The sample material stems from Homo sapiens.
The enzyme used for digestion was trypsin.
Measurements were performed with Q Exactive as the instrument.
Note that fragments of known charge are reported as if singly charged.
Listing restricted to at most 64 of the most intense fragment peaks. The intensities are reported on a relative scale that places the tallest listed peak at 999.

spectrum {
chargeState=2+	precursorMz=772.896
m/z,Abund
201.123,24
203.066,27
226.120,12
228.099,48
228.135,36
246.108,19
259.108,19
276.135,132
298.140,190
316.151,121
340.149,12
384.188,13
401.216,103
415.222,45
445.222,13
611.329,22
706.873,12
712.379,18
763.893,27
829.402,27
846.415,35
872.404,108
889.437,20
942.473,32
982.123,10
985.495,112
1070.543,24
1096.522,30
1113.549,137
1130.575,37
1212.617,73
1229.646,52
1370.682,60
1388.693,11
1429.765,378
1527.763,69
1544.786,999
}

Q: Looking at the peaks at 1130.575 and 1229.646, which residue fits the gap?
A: The spacing of 99.071 matches valine (V), whose residue mass is 99.068.

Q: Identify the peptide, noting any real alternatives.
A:
#1 DSIVQLC[Carbamidomethyl]TARPER (very strong, 99%)

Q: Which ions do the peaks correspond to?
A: 201.123 = internal SI, 203.066 = b2, 228.135 = internal VQ, 298.140 = b3-H2O, 316.151 = b3, 384.188 = y3-NH3, 401.216 = y3, 415.222 = b4, 445.222 = y7^2+, 611.329 = y5-NH3, 706.873 = y12-NH3^2+, 712.379 = y6-NH3, 763.893 = precursor-H2O^2+, 872.404 = y7-NH3, 889.437 = y7, 985.495 = y8-NH3, 1113.549 = y9-NH3, 1130.575 = y9, 1212.617 = y10-NH3, 1229.646 = y10, 1370.682 = b12, 1429.765 = y12, 1544.786 = precursor

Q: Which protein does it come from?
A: cAMP-dependent protein kinase type I-alpha regulatory subunit (PRKAR1A, P10644), residues 33 to 45.